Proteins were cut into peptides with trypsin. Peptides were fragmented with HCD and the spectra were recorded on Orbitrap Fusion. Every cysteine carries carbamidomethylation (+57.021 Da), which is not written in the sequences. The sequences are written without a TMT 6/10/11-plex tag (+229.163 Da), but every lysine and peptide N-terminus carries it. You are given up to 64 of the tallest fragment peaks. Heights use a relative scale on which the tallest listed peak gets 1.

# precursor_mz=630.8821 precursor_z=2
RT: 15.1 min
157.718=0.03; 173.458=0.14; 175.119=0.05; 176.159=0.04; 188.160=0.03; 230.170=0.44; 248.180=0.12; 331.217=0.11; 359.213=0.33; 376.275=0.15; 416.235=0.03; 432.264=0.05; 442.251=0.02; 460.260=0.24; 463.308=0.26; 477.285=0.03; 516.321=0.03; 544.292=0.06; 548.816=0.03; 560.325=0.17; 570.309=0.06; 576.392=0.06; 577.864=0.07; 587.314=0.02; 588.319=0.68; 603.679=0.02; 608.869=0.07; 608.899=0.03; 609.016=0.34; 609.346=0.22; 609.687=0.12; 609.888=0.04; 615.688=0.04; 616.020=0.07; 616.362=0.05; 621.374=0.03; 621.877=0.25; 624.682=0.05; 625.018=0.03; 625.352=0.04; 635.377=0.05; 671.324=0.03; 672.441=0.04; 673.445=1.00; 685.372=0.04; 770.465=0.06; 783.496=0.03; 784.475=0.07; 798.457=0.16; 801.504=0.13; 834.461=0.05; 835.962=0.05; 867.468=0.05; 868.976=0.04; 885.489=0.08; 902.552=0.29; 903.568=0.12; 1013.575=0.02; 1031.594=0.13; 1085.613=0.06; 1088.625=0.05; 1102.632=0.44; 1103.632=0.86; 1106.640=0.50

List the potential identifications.
ETQPISK (confidence 99%)

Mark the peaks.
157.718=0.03 [unknown]; 173.458=0.14 [unknown]; 175.119=0.05 [unknown]; 176.159=0.04 [unknown]; 188.160=0.03 [unknown]; 230.170=0.44 [cleaved tag]; 248.180=0.12 [unknown]; 331.217=0.11 [a1+]; 359.213=0.33 [b1+]; 376.275=0.15 [y1+]; 416.235=0.03 [unknown]; 432.264=0.05 [a2+]; 442.251=0.02 [b2-H2O+]; 460.260=0.24 [b2+]; 463.308=0.26 [y2+]; 477.285=0.03 [unknown]; 516.321=0.03 [unknown]; 544.292=0.06 [unknown]; 548.816=0.03 [unknown]; 560.325=0.17 [a3+]; 570.309=0.06 [b3-H2O+]; 576.392=0.06 [y3+]; 577.864=0.07 [unknown]; 587.314=0.02 [unknown]; 588.319=0.68 [b3+]; 603.679=0.02 [unknown]; 608.869=0.07 [unknown]; 608.899=0.03 [unknown]; 609.016=0.34 [unknown]; 609.346=0.22 [unknown]; 609.687=0.12 [unknown]; 609.888=0.04 [unknown]; 615.688=0.04 [unknown]; 616.020=0.07 [unknown]; 616.362=0.05 [unknown]; 621.374=0.03 [unknown]; 621.877=0.25 [prec-H2O++]; 624.682=0.05 [unknown]; 625.018=0.03 [unknown]; 625.352=0.04 [unknown]; 635.377=0.05 [unknown]; 671.324=0.03 [unknown]; 672.441=0.04 [unknown]; 673.445=1.00 [y4+]; 685.372=0.04 [b4+]; 770.465=0.06 [a5+]; 783.496=0.03 [y5-H2O+]; 784.475=0.07 [y5-NH3+]; 798.457=0.16 [b5+]; 801.504=0.13 [y5+]; 834.461=0.05 [unknown]; 835.962=0.05 [unknown]; 867.468=0.05 [unknown]; 868.976=0.04 [unknown]; 885.489=0.08 [b6+]; 902.552=0.29 [y6+]; 903.568=0.12 [unknown]; 1013.575=0.02 [unknown]; 1031.594=0.13 [unknown]; 1085.613=0.06 [unknown]; 1088.625=0.05 [unknown]; 1102.632=0.44 [unknown]; 1103.632=0.86 [unknown]; 1106.640=0.50 [unknown]